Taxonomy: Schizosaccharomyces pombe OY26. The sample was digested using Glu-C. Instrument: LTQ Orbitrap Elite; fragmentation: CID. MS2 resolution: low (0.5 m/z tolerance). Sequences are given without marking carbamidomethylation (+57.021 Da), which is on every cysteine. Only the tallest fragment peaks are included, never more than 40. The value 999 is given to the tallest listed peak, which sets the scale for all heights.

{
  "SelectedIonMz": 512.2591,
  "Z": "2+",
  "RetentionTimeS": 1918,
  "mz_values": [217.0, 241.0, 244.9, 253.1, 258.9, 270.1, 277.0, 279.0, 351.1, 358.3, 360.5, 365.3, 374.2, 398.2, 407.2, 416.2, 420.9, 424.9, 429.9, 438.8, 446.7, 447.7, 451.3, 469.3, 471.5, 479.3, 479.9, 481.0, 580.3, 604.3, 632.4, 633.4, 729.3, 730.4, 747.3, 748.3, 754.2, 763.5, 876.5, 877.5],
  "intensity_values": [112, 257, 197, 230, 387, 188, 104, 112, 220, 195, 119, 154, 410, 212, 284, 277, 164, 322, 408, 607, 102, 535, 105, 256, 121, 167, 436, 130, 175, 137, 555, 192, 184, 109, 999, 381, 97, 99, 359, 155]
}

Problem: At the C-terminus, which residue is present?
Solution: Glutamate (E)

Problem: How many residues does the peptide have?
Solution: A total of 8 residues.

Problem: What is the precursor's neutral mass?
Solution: 1022.504 Da; that is (m/z − 1.00728) times 2.

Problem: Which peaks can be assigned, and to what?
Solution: y2 +EE at 277.0 | y6 at 754.2 | b2 +IR at 270.1 | b3 +K at 398.2 | b4 +A at 469.3 | b5 +Y at 632.4 | b6 +D at 747.3 | b6++ at 374.2 | b7 +E at 876.5 | b7++ at 438.8 | b2-NH3 at 253.1 | b4-H2O at 451.3 | b6-H2O at 729.3 | b5 isotope at 633.4 | b6 isotope at 748.3 | b7 isotope at 877.5

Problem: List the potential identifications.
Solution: IRKAYDEE, probability 99%

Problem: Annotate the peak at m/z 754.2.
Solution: m/z 754.2 is due to y6, that is, the last 6 residues (KAYDEE), charge 1+.

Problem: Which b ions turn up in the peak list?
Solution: b2, b3, b4, b5, b6 and b7.